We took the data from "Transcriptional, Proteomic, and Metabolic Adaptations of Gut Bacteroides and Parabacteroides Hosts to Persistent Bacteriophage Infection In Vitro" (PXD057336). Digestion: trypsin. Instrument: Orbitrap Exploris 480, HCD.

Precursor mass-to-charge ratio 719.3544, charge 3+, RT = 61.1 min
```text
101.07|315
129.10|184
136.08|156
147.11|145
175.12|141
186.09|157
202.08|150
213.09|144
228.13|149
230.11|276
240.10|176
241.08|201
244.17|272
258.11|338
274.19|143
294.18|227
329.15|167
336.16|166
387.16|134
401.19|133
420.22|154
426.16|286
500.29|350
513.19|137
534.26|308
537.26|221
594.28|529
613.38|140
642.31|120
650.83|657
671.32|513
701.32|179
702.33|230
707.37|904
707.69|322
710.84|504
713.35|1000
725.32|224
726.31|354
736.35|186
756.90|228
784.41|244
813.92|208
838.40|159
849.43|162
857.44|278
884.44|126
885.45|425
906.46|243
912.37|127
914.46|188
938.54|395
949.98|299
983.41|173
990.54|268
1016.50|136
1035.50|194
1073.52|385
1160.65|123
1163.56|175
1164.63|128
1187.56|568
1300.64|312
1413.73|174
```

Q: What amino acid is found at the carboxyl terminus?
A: Arginine (R)

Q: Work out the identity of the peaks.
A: 101.07 is a1, 175.12 is y1, 186.09 is internal-AN, 202.08 is internal-NS, 228.13 is internal-LN, 230.11 is a2, 240.10 is b2-H2O, 241.08 is b2-NH3, 258.11 is b2, 329.15 is b3, 336.16 is y6(2+), 387.16 is internal-ANSN, 420.22 is y4, 426.16 is b4-NH3, 513.19 is b5-NH3, 534.26 is y5, 537.26 is y10(2+), 594.28 is y11(2+), 642.31 is y12-NH3(2+), 650.83 is y12(2+), 671.32 is y6, 707.37 is y13(2+), 713.35 is precursor-H2O(3+), 725.32 is b7-H2O, 726.31 is b7-NH3, 756.90 is y14(2+), 784.41 is y7, 813.92 is y15(2+), 838.40 is b8-H2O, 857.44 is y16(2+), 885.45 is y8, 914.46 is y17(2+), 949.98 is y18(2+), 1016.50 is y9, 1073.52 is y10, 1187.56 is y11, 1300.64 is y12, 1413.73 is y13

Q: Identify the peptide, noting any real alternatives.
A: QEANSNVLLNGMTLHNGTSR
ID confidence: 99%
Probably co-isolated: QFQEGLAEYEPK (2+), giving 147.11 is y1, 244.17 is y2, 736.35 is y6, 906.46 is y8, 1035.50 is y9, 1163.56 is y10